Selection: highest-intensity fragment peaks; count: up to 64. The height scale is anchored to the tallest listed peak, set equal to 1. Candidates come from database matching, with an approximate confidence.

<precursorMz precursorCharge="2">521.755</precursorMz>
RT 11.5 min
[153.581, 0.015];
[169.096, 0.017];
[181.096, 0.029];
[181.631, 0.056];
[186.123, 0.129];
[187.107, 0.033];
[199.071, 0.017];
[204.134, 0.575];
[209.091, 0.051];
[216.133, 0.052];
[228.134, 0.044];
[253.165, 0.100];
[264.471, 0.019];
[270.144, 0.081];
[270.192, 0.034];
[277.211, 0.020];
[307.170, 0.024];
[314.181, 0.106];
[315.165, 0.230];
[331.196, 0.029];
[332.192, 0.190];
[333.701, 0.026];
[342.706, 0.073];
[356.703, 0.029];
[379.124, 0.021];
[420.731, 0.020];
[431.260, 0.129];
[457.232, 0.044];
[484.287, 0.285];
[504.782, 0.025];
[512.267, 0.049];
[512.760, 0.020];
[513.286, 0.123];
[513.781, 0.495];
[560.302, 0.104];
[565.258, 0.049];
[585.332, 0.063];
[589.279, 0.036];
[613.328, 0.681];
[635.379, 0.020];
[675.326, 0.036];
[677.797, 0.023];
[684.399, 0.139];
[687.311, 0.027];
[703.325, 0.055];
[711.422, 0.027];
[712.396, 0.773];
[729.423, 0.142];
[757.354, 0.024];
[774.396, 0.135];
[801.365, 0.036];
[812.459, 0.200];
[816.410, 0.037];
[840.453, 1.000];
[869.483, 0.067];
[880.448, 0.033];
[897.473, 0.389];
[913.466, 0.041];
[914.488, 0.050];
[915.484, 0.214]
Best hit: EPLNEESKP
ID confidence: very likely, 90%
Modifications: none
Molecular formula: C44H71N11O18
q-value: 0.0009
Protein match: Mitochondrial intermembrane space import and assembly protein 40 (MIA40, P36046)
Residues: 395-403
Stretches of unproven order: S7-P9
Interpreted peaks: b2-H2O = 209.091, y3 = 331.196, y8^2 = 457.232, b5-H2O = 565.258, y5 = 589.279, y6 = 703.325, y7 = 816.410, y8 = 913.466

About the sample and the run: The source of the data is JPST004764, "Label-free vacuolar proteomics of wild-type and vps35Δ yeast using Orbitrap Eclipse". Sample organism: Saccharomyces cerevisiae. The study asks which proteins, especially retromer cargoes, accumulate in the vacuole when the retromer subunit Vps35 is missing. Vacuoles were isolated from wild-type and vps35 deletion budding yeast grown to stationary phase and compared by label-free proteomics. Sample details: strain: BY4741; material: isolated vacuoles; genotype: vps35 deletion; time: stationary phase. Proteolysis: trypsin. Mass spectrometer: Orbitrap Eclipse. Fragmentation method: HCD.